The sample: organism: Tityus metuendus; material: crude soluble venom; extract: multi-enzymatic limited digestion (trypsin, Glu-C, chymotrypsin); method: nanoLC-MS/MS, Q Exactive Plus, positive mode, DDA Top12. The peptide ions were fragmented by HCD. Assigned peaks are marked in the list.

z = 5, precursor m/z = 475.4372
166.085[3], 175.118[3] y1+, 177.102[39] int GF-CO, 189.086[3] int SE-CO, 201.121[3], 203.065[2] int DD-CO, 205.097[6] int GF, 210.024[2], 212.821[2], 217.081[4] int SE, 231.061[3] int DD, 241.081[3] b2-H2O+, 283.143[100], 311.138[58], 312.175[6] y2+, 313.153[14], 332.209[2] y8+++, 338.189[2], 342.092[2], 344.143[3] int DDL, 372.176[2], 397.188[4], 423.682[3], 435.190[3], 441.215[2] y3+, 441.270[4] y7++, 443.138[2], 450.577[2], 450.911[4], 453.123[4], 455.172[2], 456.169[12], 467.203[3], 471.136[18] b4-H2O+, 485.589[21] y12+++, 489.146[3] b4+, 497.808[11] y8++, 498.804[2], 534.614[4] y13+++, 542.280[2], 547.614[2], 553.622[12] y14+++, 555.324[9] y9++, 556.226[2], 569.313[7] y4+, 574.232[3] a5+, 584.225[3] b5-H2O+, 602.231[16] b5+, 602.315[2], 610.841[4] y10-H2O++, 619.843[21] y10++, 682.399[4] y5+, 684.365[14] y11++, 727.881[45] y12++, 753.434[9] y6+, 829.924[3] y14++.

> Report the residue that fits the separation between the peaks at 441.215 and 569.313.
Gap: 128.098 | Match: lysine (K) | Residue mass: 128.095

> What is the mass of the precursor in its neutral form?
By the relation M = (m/z − 1.00728) × 5, M is 2372.150 Da.

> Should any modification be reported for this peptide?
None.

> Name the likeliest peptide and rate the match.
EEDDLLGFSEEDLKAIKEHR
Estimated confidence: 99%
Competing matches: none found